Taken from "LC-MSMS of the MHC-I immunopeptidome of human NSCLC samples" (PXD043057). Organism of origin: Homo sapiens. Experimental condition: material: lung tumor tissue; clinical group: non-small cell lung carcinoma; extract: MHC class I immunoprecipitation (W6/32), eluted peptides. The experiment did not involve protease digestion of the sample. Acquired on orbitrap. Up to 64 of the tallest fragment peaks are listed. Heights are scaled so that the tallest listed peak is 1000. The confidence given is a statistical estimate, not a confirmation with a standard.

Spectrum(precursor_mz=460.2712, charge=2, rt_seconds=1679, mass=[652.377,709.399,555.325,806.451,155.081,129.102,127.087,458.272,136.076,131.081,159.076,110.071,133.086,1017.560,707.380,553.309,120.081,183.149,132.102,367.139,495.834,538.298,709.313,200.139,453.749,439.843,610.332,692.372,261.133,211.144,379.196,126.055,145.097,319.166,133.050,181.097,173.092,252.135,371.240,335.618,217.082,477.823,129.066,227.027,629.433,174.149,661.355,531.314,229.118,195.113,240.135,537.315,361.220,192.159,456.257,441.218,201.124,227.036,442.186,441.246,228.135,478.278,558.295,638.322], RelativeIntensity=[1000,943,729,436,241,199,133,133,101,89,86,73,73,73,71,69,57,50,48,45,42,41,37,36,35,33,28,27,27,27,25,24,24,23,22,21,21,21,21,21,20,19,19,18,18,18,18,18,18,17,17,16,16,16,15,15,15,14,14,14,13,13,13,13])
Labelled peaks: 361.220 = y3 +RSV, 458.272 = y4 +P, 555.325 = y5 +P, 652.377 = y6 +P, 709.399 = y7 +G, 806.451 = y8 +P, 211.144 = b2 +IP, 441.246 = y4-NH3, 537.315 = y5-H2O, 538.298 = y5-NH3, 692.372 = y7-NH3, 183.149 = a2, 127.087 = int. PG-CO, 155.081 = int. PG, 195.113 = int. PP, 252.135 = int. PGP
What it could be: {"IPGPPPRSV": "very high"}
Chemical formula: C42H70N12O11; Calculated monoisotopic mass: 918.5287 Da; Precursor mass error: -0.9 ppm; Intensity explained: 69%; Bond coverage: 6 of 8; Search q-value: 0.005; Protein match: La-related protein 1B (LARP1B, Q659C4); Organism: Homo sapiens; Order not shown by the fragments: R7-V9